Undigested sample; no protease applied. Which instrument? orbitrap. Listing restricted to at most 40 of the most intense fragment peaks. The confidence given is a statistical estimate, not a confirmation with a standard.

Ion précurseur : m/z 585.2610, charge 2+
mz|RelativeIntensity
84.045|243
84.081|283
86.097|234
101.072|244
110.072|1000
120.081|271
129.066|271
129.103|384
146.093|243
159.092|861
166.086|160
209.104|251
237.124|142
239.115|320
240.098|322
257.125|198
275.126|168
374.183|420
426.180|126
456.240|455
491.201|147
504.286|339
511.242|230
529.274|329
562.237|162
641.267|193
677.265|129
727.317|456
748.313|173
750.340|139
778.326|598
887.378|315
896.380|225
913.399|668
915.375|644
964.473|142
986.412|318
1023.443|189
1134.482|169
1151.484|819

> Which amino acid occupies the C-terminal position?
Phenylalanine, F.

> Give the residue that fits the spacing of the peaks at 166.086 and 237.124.
It works out to 71.038, which fits alanine (A) (residue mass 71.037).

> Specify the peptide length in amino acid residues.
9 residues in total.

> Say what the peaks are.
166.086 = y1 +F; 237.124 = y2 +A; 374.183 = y3 +H; 511.242 = y4 +H; 727.317 = y6 +SE; 913.399 = y7 +W; 257.125 = b2 +QQ; 1023.443 = y8-H2O; 239.115 = b2-H2O; 240.098 = b2-NH3; 426.180 = b3-NH3; 641.267 = b5-H2O; 778.326 = b6-H2O; 101.072 = a1; 209.104 = int(HA); 275.126 = int(HH); 491.201 = int(SEHH); 84.045 = imm(E-H2O); 110.072 = imm(H); 120.081 = imm(F); 159.092 = imm(W)

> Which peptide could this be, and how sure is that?
QQWSEHHAF (high)

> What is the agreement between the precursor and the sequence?
Referenced to the computed m/z of 585.2598, the error is +2.1 ppm.

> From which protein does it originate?
Probable helicase with zinc finger domain (HELZ, P42694), residues 1516 to 1524.

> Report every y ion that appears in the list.
y1, y2, y3, y4, y6 and y7.